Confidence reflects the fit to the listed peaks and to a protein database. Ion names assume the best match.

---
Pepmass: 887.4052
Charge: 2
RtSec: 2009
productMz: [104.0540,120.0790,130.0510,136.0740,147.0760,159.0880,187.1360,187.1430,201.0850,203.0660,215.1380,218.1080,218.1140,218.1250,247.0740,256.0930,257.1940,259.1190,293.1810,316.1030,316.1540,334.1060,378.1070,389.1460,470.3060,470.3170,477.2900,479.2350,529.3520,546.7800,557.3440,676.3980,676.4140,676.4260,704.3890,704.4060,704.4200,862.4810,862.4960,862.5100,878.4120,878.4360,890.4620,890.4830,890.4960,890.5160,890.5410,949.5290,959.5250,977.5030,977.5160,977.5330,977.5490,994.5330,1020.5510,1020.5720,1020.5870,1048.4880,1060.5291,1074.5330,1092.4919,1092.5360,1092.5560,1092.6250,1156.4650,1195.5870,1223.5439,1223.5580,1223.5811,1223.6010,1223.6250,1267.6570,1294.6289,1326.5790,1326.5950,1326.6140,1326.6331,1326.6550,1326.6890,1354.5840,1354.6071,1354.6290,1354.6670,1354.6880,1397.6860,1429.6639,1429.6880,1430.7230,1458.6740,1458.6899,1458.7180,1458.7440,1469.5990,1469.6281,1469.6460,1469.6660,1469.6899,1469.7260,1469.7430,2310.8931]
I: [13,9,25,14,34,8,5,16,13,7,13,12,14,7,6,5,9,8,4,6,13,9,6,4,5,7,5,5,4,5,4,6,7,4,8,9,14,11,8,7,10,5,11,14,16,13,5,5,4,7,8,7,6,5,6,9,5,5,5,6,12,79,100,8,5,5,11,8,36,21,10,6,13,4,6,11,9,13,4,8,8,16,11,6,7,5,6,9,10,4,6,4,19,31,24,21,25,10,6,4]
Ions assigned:
mz,ion
104.0540,M immonium
120.0790,F immonium
130.0510,y1-NH3
147.0760,y1
187.1430,a2
201.0850,y2-NH3
215.1380,b2
218.1140,y2
334.1060,internal SDM
389.1460,internal WSD
470.3060,b4
546.7800,b9 2+
557.3440,b5
676.4140,a6
704.4060,b6
862.4960,a7
890.4830,b7
949.5290,a8
977.5160,b8
1074.5330,b9-H2O
1195.5870,a10
1223.5811,b10
1326.6331,a11
1354.6290,b11
1469.6460,b12
Candidate sequences:
* TLVRSFWSDMMDSAQ (confidence 0.99)
Modifications: none
Chemical formula: C76H116N20O25S2
Precursor error: +5.4 ppm
Explained intensity: 28%
Bond coverage: 12 of 14
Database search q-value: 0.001
Source protein: Transmembrane protein 59 (TMEM59, Q9BXS4)
Residues: 145-159
Measured neutral mass: 1772.796 Da
Stretches of unproven order: T1-L2, V3-R4

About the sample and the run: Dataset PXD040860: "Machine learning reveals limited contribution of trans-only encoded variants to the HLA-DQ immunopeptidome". Biological source: Homo sapiens. Sample details: run type: fraction series; strain: IHW09004; material: HLA-homozygous B lymphoblastoid cells; medium: RPMI with 15% fetal bovine serum and sodium pyruvate; extract: HLA-DQ-bound peptides (SPVL3 antibody affinity eluate); fraction: RP-HPLC fraction 26. The spectra come from peptides that were not subjected to protease digestion. The data come from TripleTOF 5600.